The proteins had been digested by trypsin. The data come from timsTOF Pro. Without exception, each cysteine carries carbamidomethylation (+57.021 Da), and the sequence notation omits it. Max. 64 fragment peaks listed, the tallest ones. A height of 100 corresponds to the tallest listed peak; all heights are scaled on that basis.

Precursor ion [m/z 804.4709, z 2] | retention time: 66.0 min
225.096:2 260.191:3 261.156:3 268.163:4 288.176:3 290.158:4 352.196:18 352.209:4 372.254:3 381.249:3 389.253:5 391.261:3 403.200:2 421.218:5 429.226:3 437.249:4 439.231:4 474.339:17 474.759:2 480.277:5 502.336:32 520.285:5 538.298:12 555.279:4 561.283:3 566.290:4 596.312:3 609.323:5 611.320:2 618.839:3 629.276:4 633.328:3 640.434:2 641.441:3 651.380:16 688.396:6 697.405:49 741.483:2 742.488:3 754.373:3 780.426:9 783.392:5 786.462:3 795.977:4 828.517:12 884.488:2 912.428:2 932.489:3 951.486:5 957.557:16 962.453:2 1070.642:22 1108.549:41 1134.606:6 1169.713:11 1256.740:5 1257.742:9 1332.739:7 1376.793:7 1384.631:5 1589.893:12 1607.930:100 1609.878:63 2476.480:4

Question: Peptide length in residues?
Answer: 15 residues.

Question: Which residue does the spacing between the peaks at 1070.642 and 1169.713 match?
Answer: gap=99.071; residue=valine (V); residue mass=99.068

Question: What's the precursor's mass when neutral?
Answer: 1606.927 Da, calculated as (m/z − 1.00728) × 2.

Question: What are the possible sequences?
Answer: TIHSVLESTPAVLLK
Match confidence: 99%

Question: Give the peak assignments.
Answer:
m/z 1607.930: p
m/z 697.405: y13++
m/z 1070.642: y10
m/z 352.196: b3
m/z 651.380: b6
m/z 957.557: y9
m/z 828.517: y8
m/z 538.298: b5
m/z 1169.713: y11
m/z 780.426: b7
m/z 688.396: y13-H2O++
m/z 520.285: b5-H2O
m/z 609.323: b12-H2O++
m/z 1256.740: y12
m/z 421.218: b4-H2O
m/z 439.231: b4
m/z 268.163: internal PAV
m/z 437.249: internal IHSV
m/z 381.249: internal PAVL
m/z 640.434: y6
m/z 741.483: y7

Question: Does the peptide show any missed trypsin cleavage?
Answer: Zero missed sites.